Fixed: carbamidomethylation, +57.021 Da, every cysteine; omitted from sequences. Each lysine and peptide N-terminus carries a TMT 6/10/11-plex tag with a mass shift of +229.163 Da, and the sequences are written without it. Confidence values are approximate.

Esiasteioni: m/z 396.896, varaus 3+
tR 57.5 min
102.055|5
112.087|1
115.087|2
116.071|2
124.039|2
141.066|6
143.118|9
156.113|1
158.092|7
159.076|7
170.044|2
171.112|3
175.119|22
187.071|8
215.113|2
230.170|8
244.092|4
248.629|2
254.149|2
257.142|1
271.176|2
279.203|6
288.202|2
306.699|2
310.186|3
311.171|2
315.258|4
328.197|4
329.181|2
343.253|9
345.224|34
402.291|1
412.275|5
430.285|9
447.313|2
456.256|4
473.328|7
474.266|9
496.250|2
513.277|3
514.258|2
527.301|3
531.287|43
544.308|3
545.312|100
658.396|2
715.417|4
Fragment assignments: 175.119 [y1 +R] | 288.202 [y2 +I] | 345.224 [y3 +G] | 474.266 [y4 +E] | 531.287 [y5 +G] | 343.253 [b1 +L] | 430.285 [b2 +S] | 545.312 [b3 +D] | 658.396 [b4 +I] | 715.417 [b5 +G] | 158.092 [y1-NH3] | 271.176 [y2-NH3] | 328.197 [y3-NH3] | 456.256 [y4-H2O] | 513.277 [y5-H2O] | 514.258 [y5-NH3] | 257.142 [y5-H2O(2+)] | 412.275 [b2-H2O] | 527.301 [b3-H2O] | 315.258 [a1] | 402.291 [a2] | 143.118 [IG-CO internal] | 159.076 [GE-CO internal] | 171.112 [IG internal] | 187.071 [GE internal] | 244.092 [GEG internal] | 102.055 [imm E] | 112.087 [imm R-NH3] | 230.170 [tag ion]
Candidates:
1) LSDIGEGIR - 0.99
Modified residues: only the fixed ones | Chemical formula: C48[13C]4H90N13[15N]O17 | Calculated monoisotopic mass: 1187.6713 Da | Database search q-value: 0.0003 | From protein: Lipoamide acyltransferase component of branched-chain alpha-keto acid dehydrogenase complex, mitochondrial (Dbt, P53395) | Residues: 69-77 | Organism: Mus musculus | Stretches of unproven order: none

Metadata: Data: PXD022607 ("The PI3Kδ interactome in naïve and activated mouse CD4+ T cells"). The sample comes from Mus musculus. Recorded for this sample: material: CD4+ T cell blasts; extract: streptavidin affinity purification; mixed: p110δ-AviTag vs control pull-down, unstimulated vs TCR-stimulated. The peptides come from proteins digested with trypsin. Fragmentation by HCD; spectra measured on Q Exactive Plus.